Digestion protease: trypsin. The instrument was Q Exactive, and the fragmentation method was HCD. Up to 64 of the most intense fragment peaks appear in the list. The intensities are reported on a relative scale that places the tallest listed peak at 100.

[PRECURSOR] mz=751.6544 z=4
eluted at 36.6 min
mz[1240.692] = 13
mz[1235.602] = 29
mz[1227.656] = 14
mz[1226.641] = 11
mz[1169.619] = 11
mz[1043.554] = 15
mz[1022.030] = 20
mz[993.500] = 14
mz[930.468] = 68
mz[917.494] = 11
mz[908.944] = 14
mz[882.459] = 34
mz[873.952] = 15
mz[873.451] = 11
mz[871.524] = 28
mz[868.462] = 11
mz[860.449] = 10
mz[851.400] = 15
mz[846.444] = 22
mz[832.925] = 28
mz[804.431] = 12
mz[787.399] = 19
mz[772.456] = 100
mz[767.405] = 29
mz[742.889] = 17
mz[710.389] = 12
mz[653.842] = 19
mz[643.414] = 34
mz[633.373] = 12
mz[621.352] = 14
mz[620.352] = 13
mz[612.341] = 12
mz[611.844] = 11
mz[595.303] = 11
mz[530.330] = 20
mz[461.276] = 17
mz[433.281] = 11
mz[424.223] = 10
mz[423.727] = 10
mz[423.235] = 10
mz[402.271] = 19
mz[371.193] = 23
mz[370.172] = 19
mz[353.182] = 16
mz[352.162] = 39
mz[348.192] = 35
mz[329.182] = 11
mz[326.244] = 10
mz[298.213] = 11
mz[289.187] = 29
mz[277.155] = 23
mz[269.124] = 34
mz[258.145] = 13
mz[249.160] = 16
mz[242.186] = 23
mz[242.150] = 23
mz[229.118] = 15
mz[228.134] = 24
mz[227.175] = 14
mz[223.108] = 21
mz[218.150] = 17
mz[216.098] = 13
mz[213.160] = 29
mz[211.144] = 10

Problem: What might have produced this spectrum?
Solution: INTKDNTPSVVHINMVPGNTVEIQIAAK
Assignment confidence: high

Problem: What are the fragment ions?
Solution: y2 at 218.150; b2 at 228.134; internal-PGN at 269.124; y3 at 289.187; b3 at 329.182; internal-EIQ-H2O at 353.182; internal-PGNT at 370.172; internal-EIQ at 371.193; y4 at 402.271; internal-SVVH at 423.235; y5 at 530.330; y12-H2O^2+ at 611.844; y12-H2O^2+ isotope at 612.341; internal-PSVVHI at 633.373; y6 at 643.414; b12^2+ at 653.842; b13^2+ at 710.389; b14^2+ at 767.405; y7 at 772.456; b7 at 787.399; b15^2+ at 832.925; y8 at 871.524; b16-H2O^2+ at 873.451; b16-NH3^2+ at 873.952; b16^2+ at 882.459; b11 at 1169.619; y12 at 1240.692

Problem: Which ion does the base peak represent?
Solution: It is y7 at m/z 772.456: the last 7 residues (EIQIAAK), charge 1+.